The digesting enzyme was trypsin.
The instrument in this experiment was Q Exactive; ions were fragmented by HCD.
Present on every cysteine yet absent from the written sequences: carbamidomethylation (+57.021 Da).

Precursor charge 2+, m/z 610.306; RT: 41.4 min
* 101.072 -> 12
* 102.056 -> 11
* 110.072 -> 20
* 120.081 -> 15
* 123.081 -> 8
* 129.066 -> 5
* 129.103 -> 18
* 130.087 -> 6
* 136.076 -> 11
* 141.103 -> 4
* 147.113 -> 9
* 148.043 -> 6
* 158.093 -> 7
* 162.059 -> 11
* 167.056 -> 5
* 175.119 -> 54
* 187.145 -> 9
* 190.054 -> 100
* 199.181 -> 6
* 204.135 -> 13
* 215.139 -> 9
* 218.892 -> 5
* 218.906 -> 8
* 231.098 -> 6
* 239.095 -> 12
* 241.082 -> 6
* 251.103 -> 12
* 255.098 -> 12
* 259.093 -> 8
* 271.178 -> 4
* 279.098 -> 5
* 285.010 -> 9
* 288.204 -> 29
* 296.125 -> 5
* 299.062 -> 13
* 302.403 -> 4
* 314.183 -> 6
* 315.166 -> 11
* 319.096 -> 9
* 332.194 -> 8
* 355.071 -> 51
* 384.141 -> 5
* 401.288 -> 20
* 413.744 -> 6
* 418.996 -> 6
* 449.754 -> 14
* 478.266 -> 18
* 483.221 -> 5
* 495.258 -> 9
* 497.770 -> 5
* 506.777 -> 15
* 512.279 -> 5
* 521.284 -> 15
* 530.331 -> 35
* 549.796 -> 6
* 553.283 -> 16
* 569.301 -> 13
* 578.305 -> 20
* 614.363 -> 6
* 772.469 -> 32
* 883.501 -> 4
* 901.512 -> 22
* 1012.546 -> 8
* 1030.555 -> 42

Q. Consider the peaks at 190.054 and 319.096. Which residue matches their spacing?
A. A gap of 129.042 fits glutamate (E), residue mass 129.043.

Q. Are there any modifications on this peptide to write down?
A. Yes. The peptide carries the following: acetylation on the N-terminus, oxidation on M1 and a diglycine remnant of ubiquitin on K4.

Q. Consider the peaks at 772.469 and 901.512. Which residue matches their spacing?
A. Subtraction gives 129.043, which matches the residue mass of glutamate (E) (129.043).

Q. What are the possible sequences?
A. [+42.0106]-M[+15.9949]EEK[+114.0429]EILR
Estimated probability: 0.99
Alternatives: -

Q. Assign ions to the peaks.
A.
102.056  imm E
158.093  y1-NH3
162.059  a1
175.119  y1
190.054  b1
231.098  int. EE-CO
241.082  int. EE-H2O
255.098  b2-CH4SO
259.093  int. EE
271.178  y2-NH3
288.204  y2
319.096  b2
384.141  b3-CH4SO
401.288  y3
506.777  y7-H2O(2+)
530.331  y4
578.305  precursor-CH4SO(2+)
772.469  y5
883.501  y6-H2O
901.512  y6
1012.546  y7-H2O
1030.555  y7